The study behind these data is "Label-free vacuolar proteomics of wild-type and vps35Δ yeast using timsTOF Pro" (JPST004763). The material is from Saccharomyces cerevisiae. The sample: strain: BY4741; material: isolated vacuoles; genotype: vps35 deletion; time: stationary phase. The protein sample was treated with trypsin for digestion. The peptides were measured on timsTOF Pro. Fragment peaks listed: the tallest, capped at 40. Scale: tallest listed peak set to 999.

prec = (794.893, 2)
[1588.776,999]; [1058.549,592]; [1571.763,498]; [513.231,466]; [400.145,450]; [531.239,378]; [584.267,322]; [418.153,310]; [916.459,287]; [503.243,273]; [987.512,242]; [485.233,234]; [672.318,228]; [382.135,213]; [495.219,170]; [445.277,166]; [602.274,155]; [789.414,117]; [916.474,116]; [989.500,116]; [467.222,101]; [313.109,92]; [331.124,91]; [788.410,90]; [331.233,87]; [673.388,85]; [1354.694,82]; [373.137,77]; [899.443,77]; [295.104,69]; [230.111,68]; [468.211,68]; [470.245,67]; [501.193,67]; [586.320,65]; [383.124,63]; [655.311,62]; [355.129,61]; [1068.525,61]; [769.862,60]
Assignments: y_3 331.233, y_4 445.277, y_6 673.388, y_7 788.410, y_8 916.474, y_9 987.512, y_10 1058.549, y_11(2+) 586.320, b_3 331.124, b_4 418.153, b_5 531.239, b_6 602.274, y_8-NH3 899.443, y_13-H2O 1354.694, b_3-H2O 313.109, b_4-H2O 400.145, b_5-H2O 513.231, b_6-H2O 584.267, b_7-H2O 655.311, a_5 503.243, precursor 1588.776
Peptide: ESNSIAAQDDINLAK (confidence 99%)
Chemical formula: C65H109N19O27; Calculated monoisotopic mass: 1587.7740 Da; Intensity explained: 66%; Cleavages seen: 9 of 14; Protein: TATA-binding protein-associated factor MOT1 (MOT1, P32333); Protein positions: 1012-1026; Organism: Saccharomyces cerevisiae; Order taken from the database: E1-N3, D10-I11, L13-K15